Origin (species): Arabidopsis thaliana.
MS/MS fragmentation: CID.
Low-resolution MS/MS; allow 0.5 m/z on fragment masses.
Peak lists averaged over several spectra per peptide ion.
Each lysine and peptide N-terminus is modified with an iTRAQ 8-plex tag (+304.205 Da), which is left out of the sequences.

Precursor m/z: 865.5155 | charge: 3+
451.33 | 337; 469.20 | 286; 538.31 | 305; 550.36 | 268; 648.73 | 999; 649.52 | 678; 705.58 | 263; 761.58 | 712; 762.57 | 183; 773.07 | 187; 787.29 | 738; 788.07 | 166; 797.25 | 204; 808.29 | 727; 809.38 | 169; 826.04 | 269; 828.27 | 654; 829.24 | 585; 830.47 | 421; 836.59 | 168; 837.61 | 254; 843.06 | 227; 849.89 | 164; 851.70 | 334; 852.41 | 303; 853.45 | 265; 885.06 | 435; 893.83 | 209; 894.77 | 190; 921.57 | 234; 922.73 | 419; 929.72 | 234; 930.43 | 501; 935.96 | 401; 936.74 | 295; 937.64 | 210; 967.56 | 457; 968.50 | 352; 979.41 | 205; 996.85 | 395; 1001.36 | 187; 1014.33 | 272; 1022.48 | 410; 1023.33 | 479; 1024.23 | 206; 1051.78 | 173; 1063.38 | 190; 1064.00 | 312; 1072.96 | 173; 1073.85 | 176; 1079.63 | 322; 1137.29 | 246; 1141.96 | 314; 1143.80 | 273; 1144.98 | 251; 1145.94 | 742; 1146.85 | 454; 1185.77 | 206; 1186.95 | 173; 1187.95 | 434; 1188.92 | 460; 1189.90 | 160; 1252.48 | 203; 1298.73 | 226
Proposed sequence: SLKPFDLYTIGNSVK [confident, 99%]
PTMs: only the fixed ones
Elemental formula: C99[13C]21H196N27[15N]3O32
Calculated mass: 2593.5248 Da
Source protein: Pyruvate dehydrogenase E1 component subunit beta-3, chloroplastic (E1-BETA-2, O64688)
Taxon: Arabidopsis thaliana
Assigned peaks: 451.33 = y(1) | 469.20 = b(3)^2 | 550.36 = y(2) | 648.73 = b(6)^2 | 705.58 = b(7)^2 | 787.29 = b(8)^2 | 808.29 = y(5) | 809.38 = y(5) isotope | 837.61 = b(9)^2 | 893.83 = b(10)^2 | 921.57 = y(6) | 922.73 = b(11)^2 | 979.41 = b(12)^2 | 1022.48 = y(7) | 1023.33 = b(13)^2 | 1072.96 = b(14)^2 | 1185.77 = y(8) | 1186.95 = y(8) isotope | 1298.73 = y(9)